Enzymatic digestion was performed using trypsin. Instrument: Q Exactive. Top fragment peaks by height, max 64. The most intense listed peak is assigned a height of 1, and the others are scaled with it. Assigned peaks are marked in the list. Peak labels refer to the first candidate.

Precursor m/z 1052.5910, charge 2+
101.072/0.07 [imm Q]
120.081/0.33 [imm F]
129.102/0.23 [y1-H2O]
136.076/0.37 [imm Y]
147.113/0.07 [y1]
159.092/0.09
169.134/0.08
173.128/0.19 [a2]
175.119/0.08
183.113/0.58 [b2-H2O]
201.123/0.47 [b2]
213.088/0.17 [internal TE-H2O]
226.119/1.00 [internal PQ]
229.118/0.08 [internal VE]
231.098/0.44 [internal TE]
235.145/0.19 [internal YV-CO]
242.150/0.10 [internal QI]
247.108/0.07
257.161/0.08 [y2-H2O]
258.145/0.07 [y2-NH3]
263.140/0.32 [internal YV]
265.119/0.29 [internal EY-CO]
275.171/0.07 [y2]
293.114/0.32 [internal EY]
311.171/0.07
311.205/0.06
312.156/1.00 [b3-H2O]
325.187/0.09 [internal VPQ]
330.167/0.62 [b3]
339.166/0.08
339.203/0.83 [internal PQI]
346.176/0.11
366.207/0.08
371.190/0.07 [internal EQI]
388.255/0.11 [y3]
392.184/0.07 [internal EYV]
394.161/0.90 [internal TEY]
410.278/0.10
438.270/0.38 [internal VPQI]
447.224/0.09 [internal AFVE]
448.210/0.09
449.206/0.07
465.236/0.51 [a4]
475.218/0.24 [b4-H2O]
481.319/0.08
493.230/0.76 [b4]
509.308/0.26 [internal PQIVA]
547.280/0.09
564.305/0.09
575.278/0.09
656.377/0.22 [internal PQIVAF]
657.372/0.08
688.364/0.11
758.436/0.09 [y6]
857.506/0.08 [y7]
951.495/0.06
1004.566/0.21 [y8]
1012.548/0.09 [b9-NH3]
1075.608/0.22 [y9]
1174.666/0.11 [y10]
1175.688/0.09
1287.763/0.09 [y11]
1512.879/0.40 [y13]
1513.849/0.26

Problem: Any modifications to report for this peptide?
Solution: No, nothing to report.

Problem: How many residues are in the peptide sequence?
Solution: 18 residues.

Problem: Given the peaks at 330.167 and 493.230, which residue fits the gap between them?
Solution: Spacing 163.063 -> tyrosine (Y), residue mass 163.063.

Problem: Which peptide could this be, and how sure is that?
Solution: VTEYVPQIVAFVEQIIQK (near certain, 99%)

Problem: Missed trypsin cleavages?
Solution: No missed cleavages.